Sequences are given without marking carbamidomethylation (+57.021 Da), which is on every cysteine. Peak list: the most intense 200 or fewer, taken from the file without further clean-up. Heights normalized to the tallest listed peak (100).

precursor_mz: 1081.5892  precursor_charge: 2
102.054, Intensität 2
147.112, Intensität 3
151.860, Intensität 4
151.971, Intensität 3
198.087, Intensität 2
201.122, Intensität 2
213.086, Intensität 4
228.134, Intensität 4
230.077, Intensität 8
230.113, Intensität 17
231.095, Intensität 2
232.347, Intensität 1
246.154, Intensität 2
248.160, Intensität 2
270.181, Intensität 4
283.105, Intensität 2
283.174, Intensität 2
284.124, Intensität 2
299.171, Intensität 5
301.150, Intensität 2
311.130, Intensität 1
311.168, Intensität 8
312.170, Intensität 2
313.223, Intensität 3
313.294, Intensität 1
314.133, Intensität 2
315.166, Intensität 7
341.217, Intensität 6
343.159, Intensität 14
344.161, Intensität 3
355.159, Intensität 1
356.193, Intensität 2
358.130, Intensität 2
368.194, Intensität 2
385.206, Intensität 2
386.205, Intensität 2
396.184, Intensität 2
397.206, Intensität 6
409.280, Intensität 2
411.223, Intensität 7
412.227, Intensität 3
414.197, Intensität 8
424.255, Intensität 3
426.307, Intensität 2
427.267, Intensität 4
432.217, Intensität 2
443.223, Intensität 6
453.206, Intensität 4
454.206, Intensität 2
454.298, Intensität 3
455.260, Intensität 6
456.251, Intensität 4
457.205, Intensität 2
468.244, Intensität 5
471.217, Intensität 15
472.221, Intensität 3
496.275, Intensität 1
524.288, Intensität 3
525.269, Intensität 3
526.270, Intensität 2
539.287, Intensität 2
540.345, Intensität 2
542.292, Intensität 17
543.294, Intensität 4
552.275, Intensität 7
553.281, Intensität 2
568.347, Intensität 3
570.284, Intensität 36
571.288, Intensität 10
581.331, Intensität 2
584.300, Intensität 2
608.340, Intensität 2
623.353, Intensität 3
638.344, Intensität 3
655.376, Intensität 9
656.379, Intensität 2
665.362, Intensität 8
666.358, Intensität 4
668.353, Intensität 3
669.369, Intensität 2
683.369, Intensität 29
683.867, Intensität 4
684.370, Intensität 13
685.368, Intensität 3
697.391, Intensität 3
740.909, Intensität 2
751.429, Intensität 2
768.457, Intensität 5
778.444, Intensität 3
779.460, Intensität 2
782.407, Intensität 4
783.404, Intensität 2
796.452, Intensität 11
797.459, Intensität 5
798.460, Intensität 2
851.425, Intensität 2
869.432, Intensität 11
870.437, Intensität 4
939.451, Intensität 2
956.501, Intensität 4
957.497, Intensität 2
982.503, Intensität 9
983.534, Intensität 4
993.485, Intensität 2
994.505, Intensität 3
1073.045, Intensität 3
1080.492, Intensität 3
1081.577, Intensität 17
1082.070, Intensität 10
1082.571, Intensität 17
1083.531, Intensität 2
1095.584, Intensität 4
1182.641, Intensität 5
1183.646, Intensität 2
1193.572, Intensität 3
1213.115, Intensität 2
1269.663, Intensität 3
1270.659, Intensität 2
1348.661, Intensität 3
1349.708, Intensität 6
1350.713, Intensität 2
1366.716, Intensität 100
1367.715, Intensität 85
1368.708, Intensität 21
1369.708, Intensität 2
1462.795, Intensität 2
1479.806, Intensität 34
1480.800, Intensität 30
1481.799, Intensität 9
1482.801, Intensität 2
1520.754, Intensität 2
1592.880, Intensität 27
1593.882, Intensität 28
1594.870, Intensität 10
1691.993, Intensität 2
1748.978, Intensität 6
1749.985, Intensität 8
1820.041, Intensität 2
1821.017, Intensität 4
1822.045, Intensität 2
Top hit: DGGIAGVILPSSILSNSGIYTK
Match probability: 98%
Organism: Parabacteroides distasonis | Residues whose order the peaks leave open: D1-G3, G18-I19
Identified fragments: {"147.11": "y1", "201.12": "int SI", "228.13": "int GGI", "230.08": "b3", "248.16": "y2", "270.18": "int GVI", "299.17": "int GGIA", "315.17": "a4", "341.22": "int IAGV", "343.16": "b4", "344.16": "b4 iso1", "385.21": "int LPSS", "386.21": "a5", "396.18": "b5-H2O", "411.22": "y3", "412.23": "y3 iso1", "414.20": "b5", "443.22": "a6", "453.21": "b6-H2O", "454.21": "b6-H2O iso1", "471.22": "b6", "472.22": "b6 iso1", "542.29": "a7", "543.29": "a7 iso1", "552.28": "b7-H2O", "553.28": "b7-H2O iso1", "570.28": "b7", "571.29": "b7 iso1", "581.33": "y5", "655.38": "a8", "656.38": "a8 iso1", "665.36": "b8-H2O", "668.35": "y6", "683.37": "b8", "684.37": "b8 iso1", "685.37": "b8 iso2", "768.46": "a9", "778.44": "b9-H2O", "782.41": "y7", "783.40": "y7 iso1", "796.45": "b9", "797.46": "b9 iso1", "798.46": "b9 iso2", "851.43": "y8-H2O", "869.43": "y8", "870.44": "y8 iso1", "982.50": "y9", "1081.58": "prec^2", "1082.07": "prec^2 iso1", "1082.57": "prec^2 iso2", "1095.58": "y10", "1182.64": "y11", "1183.65": "y11 iso1", "1269.66": "y12", "1270.66": "y12 iso1", "1349.71": "y13-NH3", "1350.71": "y13-NH3 iso1", "1366.72": "y13", "1367.72": "y13 iso1", "1368.71": "y13 iso2", "1369.71": "y13 iso3", "1462.80": "y14-NH3", "1479.81": "y14", "1480.80": "y14 iso1", "1481.80": "y14 iso2", "1482.80": "y14 iso3", "1592.88": "y15", "1593.88": "y15 iso1", "1748.98": "y17", "1749.99": "y17 iso1", "1820.04": "y18"}

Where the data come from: Proteolysis was carried out with trypsin. Instrument and fragmentation method: Orbitrap Exploris 480, HCD.